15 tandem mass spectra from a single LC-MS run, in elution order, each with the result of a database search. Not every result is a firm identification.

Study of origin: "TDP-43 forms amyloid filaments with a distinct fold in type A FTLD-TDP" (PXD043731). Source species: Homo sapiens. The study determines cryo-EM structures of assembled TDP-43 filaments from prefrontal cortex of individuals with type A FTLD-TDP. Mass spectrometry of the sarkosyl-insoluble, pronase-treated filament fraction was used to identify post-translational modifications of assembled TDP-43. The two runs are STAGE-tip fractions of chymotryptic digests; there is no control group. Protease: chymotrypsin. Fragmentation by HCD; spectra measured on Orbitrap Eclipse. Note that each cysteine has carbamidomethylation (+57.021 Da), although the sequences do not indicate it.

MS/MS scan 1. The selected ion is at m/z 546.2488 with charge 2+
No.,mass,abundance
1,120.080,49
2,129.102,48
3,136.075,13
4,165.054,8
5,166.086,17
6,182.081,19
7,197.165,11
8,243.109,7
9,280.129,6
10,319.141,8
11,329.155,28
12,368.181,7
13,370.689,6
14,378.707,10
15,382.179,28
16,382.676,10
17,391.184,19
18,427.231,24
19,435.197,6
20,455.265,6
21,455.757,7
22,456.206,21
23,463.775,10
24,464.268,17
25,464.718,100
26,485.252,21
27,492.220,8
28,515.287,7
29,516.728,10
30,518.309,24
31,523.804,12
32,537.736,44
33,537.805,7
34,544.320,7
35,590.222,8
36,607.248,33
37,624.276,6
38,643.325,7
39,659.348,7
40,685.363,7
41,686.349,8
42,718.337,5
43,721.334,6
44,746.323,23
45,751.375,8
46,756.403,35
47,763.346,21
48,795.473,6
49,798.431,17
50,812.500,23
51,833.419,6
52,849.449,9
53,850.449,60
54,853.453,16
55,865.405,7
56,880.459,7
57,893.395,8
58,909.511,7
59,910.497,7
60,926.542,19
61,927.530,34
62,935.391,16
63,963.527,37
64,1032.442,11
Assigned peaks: 182.081: y1 +Y, 485.252: y3 +RF, 935.391: y7, 329.155: b3 +RGD, 492.220: b4 +Y, 607.248: b5 +D, 763.346: b6 +R, 382.179: b6^2, 590.222: b5-17, 746.323: b6-17, 893.395: b7-17, 537.736: precursor-17^2, 435.197: internal YDR, 120.080: F immonium, 136.075: Y immonium
What it could be:
#1 RGDYDRFY: high
Share of listed intensity explained: 30%
Species: Homo sapiens
Neutral mass: 1090.483 Da
Likely also present: KIVRVSENF, 2+, precursor 546.31. Ions: 166.086: y1, 280.129: y2, 751.375: y6, 812.500: b7, 926.542: b8, 963.527: y8

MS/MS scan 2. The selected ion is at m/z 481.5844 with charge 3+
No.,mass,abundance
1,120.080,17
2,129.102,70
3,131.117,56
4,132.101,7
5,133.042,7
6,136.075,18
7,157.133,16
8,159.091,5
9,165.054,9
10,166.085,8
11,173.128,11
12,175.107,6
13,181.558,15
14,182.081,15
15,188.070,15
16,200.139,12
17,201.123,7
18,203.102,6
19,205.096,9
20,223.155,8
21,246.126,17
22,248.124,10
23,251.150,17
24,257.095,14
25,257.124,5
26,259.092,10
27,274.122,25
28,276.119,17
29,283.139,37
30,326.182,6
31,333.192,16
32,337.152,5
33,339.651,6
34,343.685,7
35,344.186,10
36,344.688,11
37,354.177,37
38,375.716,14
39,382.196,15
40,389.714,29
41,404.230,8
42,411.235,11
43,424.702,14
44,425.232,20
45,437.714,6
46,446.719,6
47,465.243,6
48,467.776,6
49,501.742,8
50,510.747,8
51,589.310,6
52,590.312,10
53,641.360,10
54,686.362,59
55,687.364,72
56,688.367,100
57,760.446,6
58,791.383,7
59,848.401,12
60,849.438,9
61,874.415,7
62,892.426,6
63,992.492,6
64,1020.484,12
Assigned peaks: 182.081: y1 +Y, 339.651: b6^2, 791.383: b7 +I, 892.426: b8 +T, 446.719: b8^2, 1020.484: b9 +Q, 510.747: b9^2, 874.415: b8-18, 437.714: b8-18^2, 501.742: b9-18^2, 992.492: a9, 136.075: Y immonium
What it could be:
#1 [Gln->pyro-Glu]-QGHERSITQIKY: fairly high
Share of listed intensity explained: 10%
Species: Homo sapiens
Neutral mass: 1441.731 Da

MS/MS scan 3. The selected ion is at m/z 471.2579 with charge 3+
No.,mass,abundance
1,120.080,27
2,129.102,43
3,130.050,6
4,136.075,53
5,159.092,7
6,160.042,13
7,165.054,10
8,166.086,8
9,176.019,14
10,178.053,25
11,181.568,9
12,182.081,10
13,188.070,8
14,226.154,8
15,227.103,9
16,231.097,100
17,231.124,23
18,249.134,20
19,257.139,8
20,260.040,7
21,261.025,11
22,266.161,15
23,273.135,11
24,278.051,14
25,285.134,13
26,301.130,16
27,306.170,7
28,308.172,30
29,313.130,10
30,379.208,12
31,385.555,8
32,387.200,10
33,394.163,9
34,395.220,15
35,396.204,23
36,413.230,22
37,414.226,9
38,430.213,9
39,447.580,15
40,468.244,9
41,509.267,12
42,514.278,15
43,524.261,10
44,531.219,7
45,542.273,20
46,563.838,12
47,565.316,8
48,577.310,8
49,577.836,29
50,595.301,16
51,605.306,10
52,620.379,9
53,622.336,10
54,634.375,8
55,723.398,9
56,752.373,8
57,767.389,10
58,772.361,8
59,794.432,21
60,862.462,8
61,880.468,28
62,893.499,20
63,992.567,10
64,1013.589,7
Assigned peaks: 595.301: y4, 723.398: y5 +K, 794.432: y6 +A, 893.499: y7 +V, 992.567: y8 +V, 565.316: y9^2 +H, 622.336: y10^2 +N, 447.580: y11^3 +P, 120.080: F immonium, 159.092: W immonium
What it could be:
#1 APNHVVAKSRFW: fairly high
Share of listed intensity explained: 15%
Species: Homo sapiens
Neutral mass: 1410.752 Da

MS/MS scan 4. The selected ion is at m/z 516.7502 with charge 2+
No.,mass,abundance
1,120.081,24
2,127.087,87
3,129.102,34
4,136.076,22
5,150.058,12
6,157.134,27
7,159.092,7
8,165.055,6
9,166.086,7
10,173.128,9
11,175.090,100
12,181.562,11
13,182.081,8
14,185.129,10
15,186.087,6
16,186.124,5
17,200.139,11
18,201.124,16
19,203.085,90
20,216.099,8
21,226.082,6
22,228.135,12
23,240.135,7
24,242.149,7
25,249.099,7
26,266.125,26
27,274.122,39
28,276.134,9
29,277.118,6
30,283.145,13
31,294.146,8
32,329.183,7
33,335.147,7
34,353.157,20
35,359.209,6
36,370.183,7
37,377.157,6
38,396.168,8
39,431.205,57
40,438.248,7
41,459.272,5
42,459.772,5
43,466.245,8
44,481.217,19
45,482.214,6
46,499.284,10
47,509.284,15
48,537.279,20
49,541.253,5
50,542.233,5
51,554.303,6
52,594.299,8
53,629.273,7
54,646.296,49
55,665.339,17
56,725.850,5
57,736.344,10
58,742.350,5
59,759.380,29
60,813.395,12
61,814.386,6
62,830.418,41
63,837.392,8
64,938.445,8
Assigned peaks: 166.086: y1 +F, 294.146: y2 +Q, 431.205: y3 +H, 646.296: y5 +SQ, 759.380: y6 +I, 830.418: y7 +A, 203.085: b2 +AM, 274.122: b3 +A, 370.183: b7^2, 276.134: y2-18, 277.118: y2-17, 541.253: y4-18, 542.233: y4-17, 629.273: y5-17, 742.350: y6-17, 813.395: y7-17, 175.090: a2, 157.134: internal AI-28, 173.128: internal IS-28, 185.129: internal AI, 201.124: internal IS, 216.099: internal SQ, 266.125: internal QH, 329.183: internal ISQ, 335.147: internal SQH-18, 353.157: internal SQH, 466.245: internal ISQH, 481.217: internal SQHQ, 120.081: F immonium
What it could be:
#1 AMAISQHQF: high
Share of listed intensity explained: 61%
Species: Homo sapiens
Neutral mass: 1031.486 Da

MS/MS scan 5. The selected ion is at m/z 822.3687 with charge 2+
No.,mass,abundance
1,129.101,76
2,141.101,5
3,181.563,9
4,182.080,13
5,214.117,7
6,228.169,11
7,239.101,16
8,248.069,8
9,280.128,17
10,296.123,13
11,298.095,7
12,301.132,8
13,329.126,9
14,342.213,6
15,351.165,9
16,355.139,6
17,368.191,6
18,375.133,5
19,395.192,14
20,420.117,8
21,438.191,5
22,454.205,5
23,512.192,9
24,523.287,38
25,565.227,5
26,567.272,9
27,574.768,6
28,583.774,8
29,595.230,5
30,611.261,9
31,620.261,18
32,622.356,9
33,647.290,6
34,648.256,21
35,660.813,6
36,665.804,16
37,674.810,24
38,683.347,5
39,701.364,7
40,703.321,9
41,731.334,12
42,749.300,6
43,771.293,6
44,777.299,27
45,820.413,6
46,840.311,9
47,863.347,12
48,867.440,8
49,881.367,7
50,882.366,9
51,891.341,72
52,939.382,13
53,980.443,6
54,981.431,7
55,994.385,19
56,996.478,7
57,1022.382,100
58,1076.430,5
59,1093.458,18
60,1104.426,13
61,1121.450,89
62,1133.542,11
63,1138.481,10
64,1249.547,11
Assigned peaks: 182.080: y1 +Y, 239.101: y2 +G, 296.123: y3 +G, 395.192: y4 +V, 523.287: y5 +K, 622.356: y6 +V, 867.440: y8 +NM, 996.478: y9 +E, 1133.542: y10 +H, 567.272: y10^2, 647.290: y11^2 +C, 731.334: y13^2 +PA, 280.128: b3 +[Gln->pyro-Glu]-QAP, 351.165: b4 +A, 648.256: b6 +CH, 777.299: b7 +E, 891.341: b8 +N, 1022.382: b9 +M, 1121.450: b10 +V, 1249.547: b11 +K, 674.810: b12^2 +V, 703.321: b13^2 +G, 1104.426: b10-17, 665.804: b12-18^2, 620.261: a6, 749.300: a7, 863.347: a8, 994.385: a9, 1093.458: a10, 214.117: internal VGG, 228.169: internal VK, 298.095: internal CH, 329.126: internal PAC, 342.213: internal KVGG, 375.133: internal ENM, 512.192: internal HENM, 595.230: internal PACHE
What it could be:
#1 [Gln->pyro-Glu]-QAPACHENMVKVGGY: high
Share of listed intensity explained: 73%
Species: Homo sapiens
Neutral mass: 1642.723 Da

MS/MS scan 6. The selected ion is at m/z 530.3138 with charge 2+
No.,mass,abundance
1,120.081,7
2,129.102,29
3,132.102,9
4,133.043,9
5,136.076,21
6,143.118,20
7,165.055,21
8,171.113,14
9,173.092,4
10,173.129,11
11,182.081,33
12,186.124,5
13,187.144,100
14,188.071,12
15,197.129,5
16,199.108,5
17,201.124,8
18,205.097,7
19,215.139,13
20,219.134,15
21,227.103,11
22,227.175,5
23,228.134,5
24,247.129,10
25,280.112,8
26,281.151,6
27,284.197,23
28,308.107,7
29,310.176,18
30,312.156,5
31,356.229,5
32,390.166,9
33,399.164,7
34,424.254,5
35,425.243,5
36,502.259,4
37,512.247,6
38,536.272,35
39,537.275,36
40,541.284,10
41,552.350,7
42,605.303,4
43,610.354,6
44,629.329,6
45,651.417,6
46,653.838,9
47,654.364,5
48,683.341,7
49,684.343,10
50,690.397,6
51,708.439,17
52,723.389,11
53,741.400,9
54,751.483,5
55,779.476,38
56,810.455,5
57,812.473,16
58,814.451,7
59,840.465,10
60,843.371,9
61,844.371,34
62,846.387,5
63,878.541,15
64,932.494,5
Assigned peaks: 182.081: y1 +Y, 281.151: y2 +V, 356.229: b3 +KLN, 552.350: b5 +PV, 651.417: b6 +V, 708.439: b7 +G, 779.476: b8 +A, 878.541: b9 +V, 751.483: a8, 136.076: Y immonium
What it could be:
#1 KLNPVVGAVY: high
Share of listed intensity explained: 19%
Neutral mass: 1058.613 Da

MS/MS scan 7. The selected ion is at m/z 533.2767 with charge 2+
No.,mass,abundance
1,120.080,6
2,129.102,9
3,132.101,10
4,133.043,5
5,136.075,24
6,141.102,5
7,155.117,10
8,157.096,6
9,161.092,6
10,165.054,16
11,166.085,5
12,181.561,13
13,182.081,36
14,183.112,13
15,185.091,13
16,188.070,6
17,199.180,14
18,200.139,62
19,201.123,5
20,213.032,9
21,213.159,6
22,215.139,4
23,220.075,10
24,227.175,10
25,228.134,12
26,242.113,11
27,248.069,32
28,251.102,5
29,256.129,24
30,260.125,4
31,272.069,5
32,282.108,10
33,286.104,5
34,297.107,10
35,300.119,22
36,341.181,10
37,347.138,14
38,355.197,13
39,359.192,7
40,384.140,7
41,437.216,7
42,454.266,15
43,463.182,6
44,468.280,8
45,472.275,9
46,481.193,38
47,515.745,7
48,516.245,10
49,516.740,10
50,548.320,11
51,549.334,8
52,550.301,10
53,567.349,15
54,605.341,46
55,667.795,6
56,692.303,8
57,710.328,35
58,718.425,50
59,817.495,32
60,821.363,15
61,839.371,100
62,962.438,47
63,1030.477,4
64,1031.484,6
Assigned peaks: 182.081: y1 +Y, 297.107: y2 +D, 384.140: y3 +S, 481.193: y4 +P, 839.371: y8, 227.175: b2 +IL, 463.182: y4-18, 821.363: y8-18, 468.280: b5-18, 567.349: b6-18, 199.180: a2, 242.113: internal TGT-18, 260.125: internal TGT, 282.108: internal PSD-18, 300.119: internal PSD, 355.197: internal GTVP, 359.192: internal TGTV, 136.075: Y immonium
What it could be:
#1 ILTGTVPSDY: high
Share of listed intensity explained: 35%
Species: Homo sapiens
Neutral mass: 1064.539 Da

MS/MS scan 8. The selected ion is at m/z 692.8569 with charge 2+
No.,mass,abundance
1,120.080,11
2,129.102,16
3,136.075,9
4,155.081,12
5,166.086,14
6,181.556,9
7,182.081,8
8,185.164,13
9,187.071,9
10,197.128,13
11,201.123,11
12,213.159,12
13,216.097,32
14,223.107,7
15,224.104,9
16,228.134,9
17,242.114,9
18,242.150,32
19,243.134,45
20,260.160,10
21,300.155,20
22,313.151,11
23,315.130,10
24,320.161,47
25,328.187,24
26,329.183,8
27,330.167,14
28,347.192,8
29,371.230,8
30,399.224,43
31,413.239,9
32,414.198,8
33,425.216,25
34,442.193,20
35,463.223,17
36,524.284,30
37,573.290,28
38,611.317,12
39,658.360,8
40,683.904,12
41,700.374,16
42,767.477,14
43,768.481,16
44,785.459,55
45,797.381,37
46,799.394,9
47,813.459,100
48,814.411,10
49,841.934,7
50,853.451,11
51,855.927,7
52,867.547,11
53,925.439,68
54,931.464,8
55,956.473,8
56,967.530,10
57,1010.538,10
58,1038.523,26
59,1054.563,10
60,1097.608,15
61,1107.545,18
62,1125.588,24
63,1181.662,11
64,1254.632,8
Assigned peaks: 260.160: y2 +QL, 347.192: y3 +S, 425.216: b4, 524.284: b5 +V, 611.317: b6 +S, 797.381: b8 +GE, 925.439: b9 +Q, 463.223: b9^2, 1038.523: b10 +L, 242.150: y2-18, 243.134: y2-17, 329.183: y3-18, 330.167: y3-17, 1107.545: b11-18, 315.130: internal GEQ
What it could be:
#1 SSLHVSGEQLSQL: high
Share of listed intensity explained: 31%
Species: Homo sapiens
Neutral mass: 1383.699 Da
Likely also present: SRLQASGLPGSAEL, 2+, precursor 693.37. Ions: 573.290: y6, 700.374: b7, 813.459: b8, 967.530: b10, 1054.563: b11

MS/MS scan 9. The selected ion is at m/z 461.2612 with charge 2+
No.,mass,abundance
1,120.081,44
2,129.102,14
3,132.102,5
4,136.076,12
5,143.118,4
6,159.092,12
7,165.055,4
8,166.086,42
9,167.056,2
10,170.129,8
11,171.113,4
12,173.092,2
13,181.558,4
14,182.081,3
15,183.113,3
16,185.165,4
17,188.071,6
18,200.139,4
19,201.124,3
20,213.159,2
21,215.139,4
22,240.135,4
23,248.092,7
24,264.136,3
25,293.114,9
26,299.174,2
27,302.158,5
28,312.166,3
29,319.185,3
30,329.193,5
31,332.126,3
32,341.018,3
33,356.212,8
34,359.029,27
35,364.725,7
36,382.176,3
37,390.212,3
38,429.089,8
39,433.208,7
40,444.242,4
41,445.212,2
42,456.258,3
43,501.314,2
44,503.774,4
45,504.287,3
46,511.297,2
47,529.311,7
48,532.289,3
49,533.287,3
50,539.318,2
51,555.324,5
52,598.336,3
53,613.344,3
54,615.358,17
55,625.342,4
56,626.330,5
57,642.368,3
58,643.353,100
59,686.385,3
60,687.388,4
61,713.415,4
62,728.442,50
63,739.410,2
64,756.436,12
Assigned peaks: 166.086: y1 +F, 173.092: b2 +AT, 329.193: b3 +R, 529.311: b5 +LS, 643.353: b6 +N, 756.436: b7 +I, 312.166: b3-17, 511.297: b5-18, 625.342: b6-18, 626.330: b6-17, 739.410: b7-17, 501.314: a5, 615.358: a6, 728.442: a7, 183.113: internal LS-18, 201.124: internal LS, 120.081: F immonium
What it could be:
#1 ATRLSNIF: medium
#2 ATRISNIF: very low
Neutral mass: 920.508 Da

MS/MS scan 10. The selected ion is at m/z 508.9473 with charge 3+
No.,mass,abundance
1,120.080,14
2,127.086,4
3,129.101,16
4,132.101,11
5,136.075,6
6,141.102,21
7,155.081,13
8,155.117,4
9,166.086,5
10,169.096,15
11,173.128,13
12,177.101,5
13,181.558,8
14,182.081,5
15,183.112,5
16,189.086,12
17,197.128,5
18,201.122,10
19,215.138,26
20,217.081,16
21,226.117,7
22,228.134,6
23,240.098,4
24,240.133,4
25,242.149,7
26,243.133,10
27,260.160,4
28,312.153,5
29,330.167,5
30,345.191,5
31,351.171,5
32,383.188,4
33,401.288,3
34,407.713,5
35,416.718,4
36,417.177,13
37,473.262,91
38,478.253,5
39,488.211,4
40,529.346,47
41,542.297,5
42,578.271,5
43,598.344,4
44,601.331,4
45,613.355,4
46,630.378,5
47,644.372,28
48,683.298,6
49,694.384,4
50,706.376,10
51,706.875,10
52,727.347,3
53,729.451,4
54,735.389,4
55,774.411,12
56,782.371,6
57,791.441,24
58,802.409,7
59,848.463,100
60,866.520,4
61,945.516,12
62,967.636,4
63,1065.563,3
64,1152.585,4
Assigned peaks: 132.101: y1 +L, 260.160: y2 +Q, 630.378: y5 +KLE, 729.451: y6 +V, 866.520: y7 +H, 598.344: y10^2 +LSE, 706.376: y12^2 +SE, 201.122: b2 +LS, 330.167: b3 +E, 242.149: y2-18, 243.133: y2-17, 613.355: y5-17, 1065.563: y9-17, 183.112: b2-18, 312.153: b3-18, 173.128: a2, 706.875: y12^2 13C
What it could be:
#1 LSELSEHVKLEQL: fairly high
Share of listed intensity explained: 16%
Species: Homo sapiens
Neutral mass: 1523.820 Da

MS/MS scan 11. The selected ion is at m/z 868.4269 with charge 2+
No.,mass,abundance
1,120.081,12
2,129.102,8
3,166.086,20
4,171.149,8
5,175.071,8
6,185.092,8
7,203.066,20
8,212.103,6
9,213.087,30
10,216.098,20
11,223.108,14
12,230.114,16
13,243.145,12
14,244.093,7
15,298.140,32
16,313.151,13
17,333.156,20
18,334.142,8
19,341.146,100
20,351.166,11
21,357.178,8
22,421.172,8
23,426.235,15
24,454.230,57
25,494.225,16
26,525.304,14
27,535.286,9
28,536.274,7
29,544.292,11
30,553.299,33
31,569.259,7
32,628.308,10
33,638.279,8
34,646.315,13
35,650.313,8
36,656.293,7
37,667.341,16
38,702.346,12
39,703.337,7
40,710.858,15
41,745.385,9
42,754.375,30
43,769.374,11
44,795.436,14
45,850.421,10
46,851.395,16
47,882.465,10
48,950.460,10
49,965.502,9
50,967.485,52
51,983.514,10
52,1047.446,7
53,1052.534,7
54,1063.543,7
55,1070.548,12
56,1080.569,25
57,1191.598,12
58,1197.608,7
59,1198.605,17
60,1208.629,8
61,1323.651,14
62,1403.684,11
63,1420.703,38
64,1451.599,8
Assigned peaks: 166.086: y1 +F, 223.108: y2 +G, 351.166: y3 +Q, 754.375: y7, 967.485: y9 +VN, 1080.569: y10 +L, 1208.629: y11 +Q, 1323.651: y12 +D, 1420.703: y13 +P, 710.858: y13^2, 203.066: b2 +DS, 656.293: b6, 769.374: b7 +L, 1197.608: b11, 333.156: y3-18, 334.142: y3-17, 421.172: y4-17, 851.395: y8-17, 950.460: y9-17, 1063.543: y10-17, 1191.598: y11-17, 1403.684: y13-17, 702.346: y13-17^2, 298.140: b3-18, 638.279: b6-18, 175.071: a2, 185.092: internal PD-28, 213.087: internal PD, 216.098: internal SQ, 243.145: internal NK, 244.093: internal DQ, 341.146: internal PDQ, 357.178: internal DQL, 454.230: internal LPDQ, 553.299: internal PDQLV, 667.341: internal PDQLVN, 120.081: F immonium
What it could be:
#1 DSLPDQLVNKSTSQGF: high
Share of listed intensity explained: 72%
Species: Homo sapiens
Neutral mass: 1734.839 Da

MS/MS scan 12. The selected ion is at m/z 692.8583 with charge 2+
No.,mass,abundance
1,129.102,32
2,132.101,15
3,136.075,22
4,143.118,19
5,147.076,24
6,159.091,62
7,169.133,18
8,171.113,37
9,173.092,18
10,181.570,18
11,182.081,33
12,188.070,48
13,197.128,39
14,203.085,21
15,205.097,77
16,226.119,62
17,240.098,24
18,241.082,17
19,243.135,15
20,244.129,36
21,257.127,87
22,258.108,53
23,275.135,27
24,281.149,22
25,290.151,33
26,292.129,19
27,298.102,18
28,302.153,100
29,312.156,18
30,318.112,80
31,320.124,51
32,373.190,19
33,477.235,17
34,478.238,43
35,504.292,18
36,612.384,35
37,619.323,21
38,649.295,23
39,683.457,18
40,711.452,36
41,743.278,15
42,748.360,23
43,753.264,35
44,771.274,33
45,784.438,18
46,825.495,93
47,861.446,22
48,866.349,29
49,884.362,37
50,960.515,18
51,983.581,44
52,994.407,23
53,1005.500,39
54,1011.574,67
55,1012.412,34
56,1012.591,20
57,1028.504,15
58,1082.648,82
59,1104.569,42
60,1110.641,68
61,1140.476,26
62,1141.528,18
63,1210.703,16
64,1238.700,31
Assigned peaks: 182.081: y1 +Y, 281.149: y2 +V, 784.438: y7, 1028.504: y9 +ED, 244.129: b3 +GSV, 1005.500: b10, 1104.569: b11 +V, 226.119: b3-18, 136.075: Y immonium
What it could be:
#1 GSVLEDPVHAVVY: fairly high
Share of listed intensity explained: 13%
Species: Homo sapiens
Neutral mass: 1383.702 Da

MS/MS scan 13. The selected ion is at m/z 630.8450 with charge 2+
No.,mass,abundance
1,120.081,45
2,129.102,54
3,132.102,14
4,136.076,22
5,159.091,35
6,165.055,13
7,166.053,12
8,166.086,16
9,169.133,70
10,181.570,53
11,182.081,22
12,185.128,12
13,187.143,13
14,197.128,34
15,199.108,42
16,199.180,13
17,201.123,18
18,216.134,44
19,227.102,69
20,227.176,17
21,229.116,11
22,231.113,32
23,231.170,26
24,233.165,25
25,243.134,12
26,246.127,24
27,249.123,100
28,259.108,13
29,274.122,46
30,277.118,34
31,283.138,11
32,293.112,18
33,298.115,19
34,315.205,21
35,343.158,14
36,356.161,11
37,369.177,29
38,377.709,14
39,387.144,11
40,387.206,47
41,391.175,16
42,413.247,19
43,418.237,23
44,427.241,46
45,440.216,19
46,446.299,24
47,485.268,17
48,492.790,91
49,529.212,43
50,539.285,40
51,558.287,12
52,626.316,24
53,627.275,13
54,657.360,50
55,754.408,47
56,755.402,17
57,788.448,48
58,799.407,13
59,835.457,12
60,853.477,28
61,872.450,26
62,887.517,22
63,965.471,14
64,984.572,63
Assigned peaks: 132.102: y1 +L, 231.170: y2 +V, 446.299: y4 +SK, 788.448: y8, 887.517: y9 +V, 984.572: y10 +P, 492.790: y10^2, 277.118: b2 +EF, 259.108: b2-18, 356.161: b3-18, 627.275: b6-18, 249.123: a2, 315.205: internal VSK, 343.158: internal VGDA, 369.177: internal PVGD, 440.216: internal PVGDA, 539.285: internal PVGDAV, 120.081: F immonium
What it could be:
#1 EFPVGDAVSKVL: high
Share of listed intensity explained: 34%
Neutral mass: 1259.675 Da

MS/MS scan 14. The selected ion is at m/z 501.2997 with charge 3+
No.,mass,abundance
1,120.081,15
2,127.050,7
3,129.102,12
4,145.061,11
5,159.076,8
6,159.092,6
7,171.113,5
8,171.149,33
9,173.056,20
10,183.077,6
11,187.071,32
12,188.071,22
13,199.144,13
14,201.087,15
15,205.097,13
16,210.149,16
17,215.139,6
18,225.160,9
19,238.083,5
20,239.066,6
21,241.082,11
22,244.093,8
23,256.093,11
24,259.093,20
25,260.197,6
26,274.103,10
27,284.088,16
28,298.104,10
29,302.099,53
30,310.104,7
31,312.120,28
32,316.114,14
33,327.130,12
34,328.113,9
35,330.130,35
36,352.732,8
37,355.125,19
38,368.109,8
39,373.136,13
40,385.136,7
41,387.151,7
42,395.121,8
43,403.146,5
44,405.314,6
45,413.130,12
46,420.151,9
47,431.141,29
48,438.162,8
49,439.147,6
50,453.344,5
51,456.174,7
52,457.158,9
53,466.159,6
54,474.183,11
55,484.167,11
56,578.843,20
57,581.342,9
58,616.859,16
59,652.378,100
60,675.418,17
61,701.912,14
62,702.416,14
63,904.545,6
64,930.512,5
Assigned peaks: 352.732: y5^2, 581.342: y9^2, 616.859: y10^2 +A, 652.378: y11^2 +A, 701.912: y12^2 +V, 199.144: b2 +VV, 930.512: y7-17, 171.149: a2, 120.081: F immonium, 702.416: y12^2 13C
What it could be:
#1 VVAATLQDIIRRF: fairly high
Share of listed intensity explained: 25%
Neutral mass: 1500.877 Da

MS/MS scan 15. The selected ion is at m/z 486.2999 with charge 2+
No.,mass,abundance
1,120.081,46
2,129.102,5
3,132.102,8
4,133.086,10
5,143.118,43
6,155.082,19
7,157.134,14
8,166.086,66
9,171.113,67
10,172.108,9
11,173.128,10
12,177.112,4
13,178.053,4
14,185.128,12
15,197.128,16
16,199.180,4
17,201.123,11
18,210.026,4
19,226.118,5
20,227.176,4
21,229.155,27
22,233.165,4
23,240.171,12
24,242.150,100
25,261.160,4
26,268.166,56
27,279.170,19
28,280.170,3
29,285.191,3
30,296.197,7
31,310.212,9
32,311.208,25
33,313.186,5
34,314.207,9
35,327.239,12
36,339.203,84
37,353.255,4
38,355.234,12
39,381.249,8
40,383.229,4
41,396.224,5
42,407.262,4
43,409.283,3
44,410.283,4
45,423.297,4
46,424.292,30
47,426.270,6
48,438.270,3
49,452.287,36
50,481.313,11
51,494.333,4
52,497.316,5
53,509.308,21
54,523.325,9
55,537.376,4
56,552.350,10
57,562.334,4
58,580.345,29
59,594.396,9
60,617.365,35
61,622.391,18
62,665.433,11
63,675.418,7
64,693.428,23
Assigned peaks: 166.086: y1 +F, 279.170: y2 +L, 617.365: y6, 171.113: b2 +GL, 242.150: b3 +A, 355.234: b4 +L, 452.287: b5 +P, 509.308: b6 +G, 622.391: b7 +L, 693.428: b8 +A, 261.160: y2-18, 675.418: b8-18, 143.118: a2, 327.239: a4, 424.292: a5, 481.313: a6, 594.396: a7, 665.433: a8, 155.082: internal PG, 157.134: internal LA-28, 185.128: internal LA, 268.166: internal LPG, 339.203: internal ALPG, 381.249: internal LPGL, 120.081: F immonium
What it could be:
#1 GLALPGLALF: high
Share of listed intensity explained: 72%
Species: Homo sapiens
Neutral mass: 970.585 Da